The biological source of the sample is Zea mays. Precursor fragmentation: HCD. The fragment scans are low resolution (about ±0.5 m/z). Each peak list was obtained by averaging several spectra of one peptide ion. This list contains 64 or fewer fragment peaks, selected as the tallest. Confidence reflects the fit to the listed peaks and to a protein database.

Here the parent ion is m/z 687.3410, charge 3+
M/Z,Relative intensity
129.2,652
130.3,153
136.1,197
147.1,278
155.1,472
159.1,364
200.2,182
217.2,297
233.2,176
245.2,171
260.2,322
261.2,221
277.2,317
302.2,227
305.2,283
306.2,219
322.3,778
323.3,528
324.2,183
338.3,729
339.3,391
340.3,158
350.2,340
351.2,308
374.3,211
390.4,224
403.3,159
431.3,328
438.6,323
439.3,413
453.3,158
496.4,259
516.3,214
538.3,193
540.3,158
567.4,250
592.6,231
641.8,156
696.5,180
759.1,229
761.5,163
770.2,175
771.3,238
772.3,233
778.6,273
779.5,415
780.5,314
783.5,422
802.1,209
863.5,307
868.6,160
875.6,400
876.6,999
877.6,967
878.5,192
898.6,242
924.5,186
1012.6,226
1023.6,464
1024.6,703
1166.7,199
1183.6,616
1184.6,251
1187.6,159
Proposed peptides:
- GPFEIFSVGNNDSEAHVIK (prob. 0.99)
Modifications: none
Formula: C92H138N24O30
Explained intensity: 33%
Bonds covered: 14 of 18
Peak annotations:
147.1,y_1
260.2,y_2
496.4,y_4
567.4,y_5
696.5,y_6
783.5,y_7
898.6,y_8
1012.6,y_9
338.3,y_9(3+)
1183.6,y_11
592.6,y_11(2+)
641.8,y_12(2+)
759.1,y_14(2+)
155.1,b_2
302.2,b_3
431.3,b_4
778.6,b_7
129.2,y_1-H2O
1166.7,y_11-NH3
403.3,a_4
1184.6,y_11+i